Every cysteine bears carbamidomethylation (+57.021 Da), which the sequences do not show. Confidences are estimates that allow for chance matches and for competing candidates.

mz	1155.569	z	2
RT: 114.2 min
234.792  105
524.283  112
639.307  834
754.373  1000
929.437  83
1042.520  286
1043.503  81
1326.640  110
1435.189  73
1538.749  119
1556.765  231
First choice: LPLTGGETCLPSGSSVPGAGLQDP
Chance of being right: 60%
Alternatives: none close
Measured neutral mass: 2309.123 Da
What each peak is:
* 524.283 = internal PGAGLQ
* 639.307 = y7-H2O
* 754.373 = y8
* 929.437 = b9
* 1042.520 = b10
* 1538.749 = b16-H2O
* 1556.765 = b16

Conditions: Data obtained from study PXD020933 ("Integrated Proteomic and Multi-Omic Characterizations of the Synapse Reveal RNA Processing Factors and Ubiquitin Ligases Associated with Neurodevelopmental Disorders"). Organisms in this study: Homo sapiens and Mus musculus. Sample details: material: fetal cortex; time: third trimester; extract: postsynaptic density fraction. The digest was prepared with trypsin. Spectra were recorded on Q Exactive using HCD fragmentation.